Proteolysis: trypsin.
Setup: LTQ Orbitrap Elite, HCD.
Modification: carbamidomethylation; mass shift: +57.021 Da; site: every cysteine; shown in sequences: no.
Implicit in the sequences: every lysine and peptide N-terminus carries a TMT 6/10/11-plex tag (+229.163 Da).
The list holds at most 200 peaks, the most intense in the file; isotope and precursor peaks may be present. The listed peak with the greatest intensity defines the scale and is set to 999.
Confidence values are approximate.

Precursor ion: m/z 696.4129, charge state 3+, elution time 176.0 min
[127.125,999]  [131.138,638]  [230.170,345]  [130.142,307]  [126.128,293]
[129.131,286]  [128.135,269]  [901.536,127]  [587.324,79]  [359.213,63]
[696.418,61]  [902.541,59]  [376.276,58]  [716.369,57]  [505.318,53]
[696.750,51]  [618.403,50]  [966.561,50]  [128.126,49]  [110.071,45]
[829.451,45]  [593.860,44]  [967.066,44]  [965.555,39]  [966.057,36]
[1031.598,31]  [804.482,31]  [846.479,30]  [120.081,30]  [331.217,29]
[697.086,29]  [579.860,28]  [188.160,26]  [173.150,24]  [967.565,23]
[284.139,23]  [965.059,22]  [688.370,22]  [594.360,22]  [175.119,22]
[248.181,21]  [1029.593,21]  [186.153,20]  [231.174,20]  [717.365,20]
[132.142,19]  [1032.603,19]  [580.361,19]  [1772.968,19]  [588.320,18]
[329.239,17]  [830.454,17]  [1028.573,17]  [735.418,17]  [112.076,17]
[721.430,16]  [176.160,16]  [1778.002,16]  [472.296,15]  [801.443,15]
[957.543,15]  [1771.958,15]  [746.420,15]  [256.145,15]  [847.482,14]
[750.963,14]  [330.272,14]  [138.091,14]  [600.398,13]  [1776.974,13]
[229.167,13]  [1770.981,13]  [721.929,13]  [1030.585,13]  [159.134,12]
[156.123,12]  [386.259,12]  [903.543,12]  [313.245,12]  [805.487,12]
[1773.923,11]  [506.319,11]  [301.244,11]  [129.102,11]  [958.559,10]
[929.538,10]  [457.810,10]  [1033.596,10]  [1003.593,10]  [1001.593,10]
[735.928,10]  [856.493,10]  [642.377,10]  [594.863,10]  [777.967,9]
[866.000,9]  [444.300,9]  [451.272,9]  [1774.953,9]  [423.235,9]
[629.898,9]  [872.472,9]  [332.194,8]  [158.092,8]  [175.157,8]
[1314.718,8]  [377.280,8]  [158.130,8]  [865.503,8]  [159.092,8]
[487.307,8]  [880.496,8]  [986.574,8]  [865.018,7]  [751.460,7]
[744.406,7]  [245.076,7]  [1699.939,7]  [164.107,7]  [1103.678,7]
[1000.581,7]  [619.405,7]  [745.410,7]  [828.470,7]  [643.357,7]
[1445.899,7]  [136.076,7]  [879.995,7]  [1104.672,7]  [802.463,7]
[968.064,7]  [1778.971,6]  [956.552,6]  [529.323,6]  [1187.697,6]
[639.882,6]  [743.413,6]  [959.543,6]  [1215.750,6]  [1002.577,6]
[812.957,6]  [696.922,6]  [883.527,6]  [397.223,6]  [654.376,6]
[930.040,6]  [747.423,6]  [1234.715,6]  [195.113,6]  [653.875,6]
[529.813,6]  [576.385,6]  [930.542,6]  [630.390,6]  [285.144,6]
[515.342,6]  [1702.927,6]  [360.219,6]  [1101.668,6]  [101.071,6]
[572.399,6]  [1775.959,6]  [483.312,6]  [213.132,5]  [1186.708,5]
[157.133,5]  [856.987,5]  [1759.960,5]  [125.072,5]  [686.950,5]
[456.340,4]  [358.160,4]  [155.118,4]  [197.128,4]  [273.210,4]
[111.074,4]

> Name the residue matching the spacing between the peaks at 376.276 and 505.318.
The step is 129.042; glutamate (E) has residue mass 129.043 and matches it.

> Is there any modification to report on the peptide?
None to report.

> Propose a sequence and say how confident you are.
#1 ELDELKPWIEK, 90%

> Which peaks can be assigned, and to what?
reporter ion = 127.13, reporter ion = 131.14, tag ion = 230.17, reporter ion = 130.14, reporter ion = 126.13, reporter ion = 129.13, reporter ion = 128.14, y5+ = 901.54, b3+ = 587.32, b1+ = 359.21, precursor+++ = 696.42, y5+ 13C = 902.54, y1+ = 376.28, b4+ = 716.37, y2+ = 505.32, precursor+++ 13C = 696.75, y3+ = 618.40, reporter ion = 128.13, b5+ = 829.45, b6++ = 593.86, y4+ = 804.48, a1+ = 331.22, precursor+++ 13C2 = 697.09, a4+ = 688.37, b6++ 13C = 594.36, tag ion 13C = 231.17, reporter ion 13C = 132.14, b5+ 13C = 830.45, b8++ = 735.42, b2+ = 472.30, y8++ = 750.96, y3-H2O+ = 600.40, y5+ 13C2 = 903.54, y4+ 13C = 805.49, y2+ 13C = 506.32, b10++ = 856.49, b6++ 13C2 = 594.86, a2+ = 444.30, y5++ = 451.27, y6++ = 629.90, y1+ 13C = 377.28, immonium W = 159.09, y2-H2O+ = 487.31, y10++ = 865.02, y8++ 13C = 751.46, y3+ 13C = 619.41, y5-H2O+ = 883.53, internal PWI = 397.22, b1+ 13C = 360.22, b6+ = 1186.71, internal LDE = 358.16

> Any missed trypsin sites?
No site was missed.

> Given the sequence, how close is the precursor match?
Error in ppm: -5.5 (calculated m/z 696.4167).

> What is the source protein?
U4/U6 small nuclear ribonucleoprotein Prp3 (Prpf3, Q922U1), residues 7 to 17.

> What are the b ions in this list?
b1, b2, b3, b4, b5, b6, b8 and b10.